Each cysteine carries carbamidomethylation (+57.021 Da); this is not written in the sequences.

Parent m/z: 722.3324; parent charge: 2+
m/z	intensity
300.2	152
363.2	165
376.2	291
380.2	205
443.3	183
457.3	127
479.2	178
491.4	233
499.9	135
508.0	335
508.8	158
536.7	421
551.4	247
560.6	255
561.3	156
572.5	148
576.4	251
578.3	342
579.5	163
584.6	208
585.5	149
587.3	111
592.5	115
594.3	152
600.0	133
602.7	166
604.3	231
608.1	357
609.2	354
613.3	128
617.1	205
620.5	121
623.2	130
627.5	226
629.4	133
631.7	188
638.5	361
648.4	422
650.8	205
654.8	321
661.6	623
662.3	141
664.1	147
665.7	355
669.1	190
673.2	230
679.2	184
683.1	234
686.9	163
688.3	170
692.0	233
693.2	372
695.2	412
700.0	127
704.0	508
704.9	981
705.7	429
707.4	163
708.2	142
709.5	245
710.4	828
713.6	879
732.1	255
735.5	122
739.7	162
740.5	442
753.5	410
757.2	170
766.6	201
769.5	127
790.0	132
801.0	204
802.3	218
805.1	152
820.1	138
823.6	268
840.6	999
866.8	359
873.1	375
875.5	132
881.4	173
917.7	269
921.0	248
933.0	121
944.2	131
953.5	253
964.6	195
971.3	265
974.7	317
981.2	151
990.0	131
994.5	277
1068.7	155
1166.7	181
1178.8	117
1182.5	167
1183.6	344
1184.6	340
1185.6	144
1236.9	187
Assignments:
363.2  y3 +TSR
551.4  y5 +TS
638.5  y6 +S
753.5  y7 +D
840.6  y8 +S
953.5  y9 +L
1068.7  y10 +D
1183.6  y11 +D
592.5  y11++
376.2  b3 +FLD
491.4  b4 +D
604.3  b5 +L
994.5  b9
1182.5  b11 +ST
875.5  b8-H2O
576.4  a5
713.6  prec-H2O++
Rank 1: FLDDLSDSTSTSR - 99%
Mods: none; Formula: C59H94N16O26; Cleavages seen: 10 of 12; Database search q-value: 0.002; From protein: Leucine-binding protein domain-containing protein (ACA1_279470, L8H749); Protein's organism: Acanthamoeba castellanii; Neutral mass: 1442.650 Da; Peptide ends: one end was not made by the enzyme

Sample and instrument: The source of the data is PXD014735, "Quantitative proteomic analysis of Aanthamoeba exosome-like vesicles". Taxonomy: Acanthamoeba castellanii. EVs isolated from cell-free PYG culture medium by centrifugation and exosome isolation reagent; 10 µg protein reduced, alkylated, trypsin digested in solution, desalted; nanoLC-LTQ-Orbitrap, CID, label-free. Conditions of this sample: strain: ATCC 30010; material: extracellular vesicles from culture supernatant; medium: PYG medium (proteose peptone yeast extract glucose); extract: exosome-like vesicle protein, trypsin digest, desalted. The protein sample was treated with trypsin for digestion. Instrument = LTQ Orbitrap; fragmentation = CID. Fragments were measured at unit resolution, so match them within 0.5 m/z.